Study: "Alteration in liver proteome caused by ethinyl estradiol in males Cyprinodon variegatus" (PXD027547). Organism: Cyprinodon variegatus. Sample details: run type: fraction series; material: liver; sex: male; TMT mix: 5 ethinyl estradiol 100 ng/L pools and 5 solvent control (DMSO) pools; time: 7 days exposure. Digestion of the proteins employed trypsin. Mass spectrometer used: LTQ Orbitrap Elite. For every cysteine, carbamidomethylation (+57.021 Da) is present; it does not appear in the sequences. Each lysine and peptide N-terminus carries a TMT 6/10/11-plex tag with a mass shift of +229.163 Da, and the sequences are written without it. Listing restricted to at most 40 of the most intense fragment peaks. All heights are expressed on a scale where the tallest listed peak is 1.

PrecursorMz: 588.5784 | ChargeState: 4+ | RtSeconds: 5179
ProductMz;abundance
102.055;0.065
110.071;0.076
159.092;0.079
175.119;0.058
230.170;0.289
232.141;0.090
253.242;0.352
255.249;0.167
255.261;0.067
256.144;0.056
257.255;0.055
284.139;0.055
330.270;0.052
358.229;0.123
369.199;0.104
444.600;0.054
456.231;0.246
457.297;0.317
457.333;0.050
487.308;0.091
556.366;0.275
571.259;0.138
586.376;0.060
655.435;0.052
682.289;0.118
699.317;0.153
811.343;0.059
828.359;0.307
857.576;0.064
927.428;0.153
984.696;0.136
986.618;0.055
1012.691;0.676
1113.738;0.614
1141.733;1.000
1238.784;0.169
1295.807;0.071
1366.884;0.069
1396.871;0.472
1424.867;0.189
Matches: {"GAVVVKEPWVEQDSHGR": 0.99}
Modifications: only the fixed ones | Theoretical neutral mass: 2350.2799 Da | Precursor mass error: +1.9 ppm | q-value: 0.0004
Peaks accounted for: Imm-E (102.055), Imm-H (110.071), Imm-W (159.092), y1 (175.119), cleaved tag (230.170), y2 (232.141), internal PW-CO (256.144), internal PW (284.139), b2 (358.229), y3 (369.199), y4 (456.231), b3 (457.297), internal VK (457.333), internal KE (487.308), b4 (556.366), y5 (571.259), internal VKE (586.376), b5 (655.435), y6-NH3 (682.289), y6 (699.317), y7 (828.359), y8 (927.428), a6 (984.696), b6 (1012.691), a7 (1113.738), b7 (1141.733), b8 (1238.784), a9 (1396.871), b9 (1424.867)